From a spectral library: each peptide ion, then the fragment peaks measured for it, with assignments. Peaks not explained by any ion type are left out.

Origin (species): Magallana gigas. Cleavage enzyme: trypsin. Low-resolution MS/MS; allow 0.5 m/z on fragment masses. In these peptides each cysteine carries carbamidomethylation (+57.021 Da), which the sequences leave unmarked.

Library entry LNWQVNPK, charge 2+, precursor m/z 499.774
1) 228.24=248 b2+
2) 244.25=163 y2+
3) 358.29=342 y3+
4) 386.44=265 y6++ or a3+
5) 414.37=161 b3+
6) 443.30=122 y7++
7) 457.40=246 y4+
8) 490.54=999 precursor-H2O++
9) 585.37=298 y5+
10) 641.34=175 b5+
11) 755.43=195 b6+
12) 771.47=812 y6+
13) 772.48=236 y6+ isotope
Certainty: 0.99